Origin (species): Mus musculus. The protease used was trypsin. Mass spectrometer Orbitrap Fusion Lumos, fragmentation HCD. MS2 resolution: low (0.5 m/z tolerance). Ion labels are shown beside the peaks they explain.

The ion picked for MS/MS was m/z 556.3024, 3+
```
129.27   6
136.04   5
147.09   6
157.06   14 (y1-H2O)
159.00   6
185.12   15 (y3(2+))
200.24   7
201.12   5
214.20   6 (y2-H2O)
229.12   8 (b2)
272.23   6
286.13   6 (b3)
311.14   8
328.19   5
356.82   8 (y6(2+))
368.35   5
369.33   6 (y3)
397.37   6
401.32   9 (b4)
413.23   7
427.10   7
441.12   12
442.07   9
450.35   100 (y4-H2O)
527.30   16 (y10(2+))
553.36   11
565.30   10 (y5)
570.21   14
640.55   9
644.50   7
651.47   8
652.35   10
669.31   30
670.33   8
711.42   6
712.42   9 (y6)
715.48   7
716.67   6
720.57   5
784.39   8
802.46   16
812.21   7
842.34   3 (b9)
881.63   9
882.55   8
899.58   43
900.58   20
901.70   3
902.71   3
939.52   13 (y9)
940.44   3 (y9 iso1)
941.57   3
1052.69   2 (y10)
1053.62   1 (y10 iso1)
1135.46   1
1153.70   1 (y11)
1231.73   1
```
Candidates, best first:
- IDGDITLGGLFPVHGR, confident
PTMs: none; Chemical formula: C75H119N21O22; Precursor error: +0.9 ppm; Explained intensity: 40%; Bonds covered: 10 of 15; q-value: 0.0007; Protein: Metabotropic glutamate receptor 4 (Grm4, Q68EF4); Position in protein: 45-60; Organism: Mus musculus; Neutral mass: 1665.885 Da; Residues the ladder does not order: I1-D2, P12-V13, H14-R16